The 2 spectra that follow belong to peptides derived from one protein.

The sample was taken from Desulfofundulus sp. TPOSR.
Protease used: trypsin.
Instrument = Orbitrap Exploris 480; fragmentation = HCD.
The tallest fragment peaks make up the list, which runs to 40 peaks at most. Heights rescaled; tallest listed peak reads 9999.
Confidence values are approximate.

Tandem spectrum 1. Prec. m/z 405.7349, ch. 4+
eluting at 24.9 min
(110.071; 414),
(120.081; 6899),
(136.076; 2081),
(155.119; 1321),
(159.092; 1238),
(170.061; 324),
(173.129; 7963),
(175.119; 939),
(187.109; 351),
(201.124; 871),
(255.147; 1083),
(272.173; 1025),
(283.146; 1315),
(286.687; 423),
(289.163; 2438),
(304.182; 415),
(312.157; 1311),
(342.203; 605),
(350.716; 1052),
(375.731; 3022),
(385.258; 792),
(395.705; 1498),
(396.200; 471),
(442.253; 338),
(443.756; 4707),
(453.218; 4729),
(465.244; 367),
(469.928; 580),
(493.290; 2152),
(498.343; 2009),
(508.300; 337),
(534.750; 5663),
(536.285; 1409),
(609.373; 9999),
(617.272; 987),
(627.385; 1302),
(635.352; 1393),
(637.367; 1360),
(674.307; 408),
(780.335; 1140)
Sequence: VLHDAVVWQLAGRR (very strong)
Peaks accounted for: 443.756 -> y7²⁺ | 493.290 -> y8²⁺ | 536.285 -> b5 | 635.352 -> b6 | 159.092 -> immonium W | 350.716 -> y6²⁺ | 175.119 -> y1 | 342.203 -> y6-NH3²⁺ | 469.928 -> y12³⁺ | 286.687 -> y5²⁺ | 110.071 -> immonium H | 465.244 -> b4 | 442.253 -> y4-NH3

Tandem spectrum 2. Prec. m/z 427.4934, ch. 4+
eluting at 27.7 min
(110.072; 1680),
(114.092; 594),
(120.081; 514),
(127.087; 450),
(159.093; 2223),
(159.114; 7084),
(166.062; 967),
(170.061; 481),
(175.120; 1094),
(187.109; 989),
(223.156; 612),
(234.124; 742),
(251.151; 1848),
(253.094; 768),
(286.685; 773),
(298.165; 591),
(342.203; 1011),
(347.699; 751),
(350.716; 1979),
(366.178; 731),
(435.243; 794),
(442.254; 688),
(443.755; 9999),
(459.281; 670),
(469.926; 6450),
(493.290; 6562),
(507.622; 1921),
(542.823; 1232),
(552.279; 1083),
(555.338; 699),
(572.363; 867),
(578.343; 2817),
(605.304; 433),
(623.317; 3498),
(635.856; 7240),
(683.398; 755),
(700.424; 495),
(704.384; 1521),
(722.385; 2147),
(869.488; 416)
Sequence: SVLHDAVVWQLAGRR (very strong)
Peaks accounted for: 443.755 -> y7²⁺ | 635.856 -> y11²⁺ | 159.114 -> a2 | 493.290 -> y8²⁺ | 469.926 -> y12³⁺ | 623.317 -> b6 | 578.343 -> y10²⁺ | 159.093 -> immonium W | 722.385 -> b7 | 350.716 -> y6²⁺ | 507.622 -> y13³⁺ | 251.151 -> int LH | 110.072 -> immonium H | 704.384 -> y12²⁺ | 542.823 -> y9²⁺ | 175.120 -> y1 | 552.279 -> b5 | 342.203 -> y6-NH3²⁺ | 187.109 -> b2 | 572.363 -> y5 | 435.243 -> y7-NH3²⁺ | 286.685 -> y5²⁺ | 253.094 -> int HD | 683.398 -> y6-NH3 | 366.178 -> int LHD | 555.338 -> y5-NH3 | 442.254 -> y4-NH3 | 459.281 -> y4 | 223.156 -> int LH-CO | 700.424 -> y6 | 605.304 -> b6-H2O

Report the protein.
Large ribosomal subunit protein uL4 (rplD, A0A1M6G7V7, Desulfofundulus thermosubterraneus).

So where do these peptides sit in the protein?
SVLHDAVVWQLAGRR (31-45), VLHDAVVWQLAGRR (32-45).

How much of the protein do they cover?
15 out of 208 residues (7%).